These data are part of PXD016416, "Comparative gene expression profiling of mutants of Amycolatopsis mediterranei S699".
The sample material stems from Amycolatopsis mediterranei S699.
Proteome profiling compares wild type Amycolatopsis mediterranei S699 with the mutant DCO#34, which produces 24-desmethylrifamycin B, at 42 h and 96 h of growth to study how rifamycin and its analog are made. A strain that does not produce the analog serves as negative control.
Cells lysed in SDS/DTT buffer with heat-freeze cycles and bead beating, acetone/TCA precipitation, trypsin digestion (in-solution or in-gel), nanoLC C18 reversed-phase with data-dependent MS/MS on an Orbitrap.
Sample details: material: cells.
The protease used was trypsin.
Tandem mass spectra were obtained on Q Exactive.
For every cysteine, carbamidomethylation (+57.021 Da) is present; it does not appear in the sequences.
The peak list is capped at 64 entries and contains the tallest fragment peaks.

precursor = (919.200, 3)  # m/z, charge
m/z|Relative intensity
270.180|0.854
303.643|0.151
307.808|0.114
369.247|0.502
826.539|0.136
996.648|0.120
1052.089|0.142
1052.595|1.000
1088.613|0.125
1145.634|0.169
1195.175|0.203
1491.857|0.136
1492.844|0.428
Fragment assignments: 826.54: y8, 996.65: y10, 1491.86: y15, 1052.09: y21++, 270.18: b3, 369.25: b4
Top hit: GVLVVNAPTSNIVSAAEHAVALLLAVAR, probability 60%